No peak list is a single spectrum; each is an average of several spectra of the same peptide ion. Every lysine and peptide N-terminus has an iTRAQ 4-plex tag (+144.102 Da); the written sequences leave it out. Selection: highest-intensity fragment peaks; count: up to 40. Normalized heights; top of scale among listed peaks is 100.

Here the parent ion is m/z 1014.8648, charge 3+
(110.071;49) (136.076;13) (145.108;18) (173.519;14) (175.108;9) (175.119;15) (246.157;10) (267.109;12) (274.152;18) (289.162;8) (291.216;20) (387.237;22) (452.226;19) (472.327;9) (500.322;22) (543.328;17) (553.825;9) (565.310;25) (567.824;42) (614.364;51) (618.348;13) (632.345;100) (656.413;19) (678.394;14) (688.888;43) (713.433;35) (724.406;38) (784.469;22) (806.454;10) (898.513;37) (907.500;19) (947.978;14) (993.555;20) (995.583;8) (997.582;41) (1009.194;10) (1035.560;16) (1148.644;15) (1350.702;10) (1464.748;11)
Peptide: ELLNVANVHELAMNSDIQTQILYNR
Probability correct: 99%
Could also be: none
Chemical formula: C129[13C]3H216N37[15N]O42S
Explained intensity: 86%
Order taken from the database: S15-D16
Peak annotations: immonium H (110.07) | immonium Y (136.08) | intact tag (145.11) | y1 (175.12) | a1 (246.16) | internal HE (267.11) | b1 (274.15) | y2 (289.16) | b2 (387.24) | y3 (452.23) | a3 (472.33) | b3 (500.32) | y4 (565.31) | b9^2 (567.82) | b4 (614.36) | b10^2 (632.35) | y5 (678.39) | b11^2 (688.89) | b5 (713.43) | b12^2 (724.41) | b6 (784.47) | y6 (806.45) | b7 (898.51) | y7 (907.50) | b16^2 (947.98) | b8 (997.58) | precursor-NH3^3 (1009.19) | y8 (1035.56) | y9 (1148.64) | y11 (1350.70) | y12 (1464.75)

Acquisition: The sample comes from Plasmodium falciparum. Method used for fragmentation: HCD.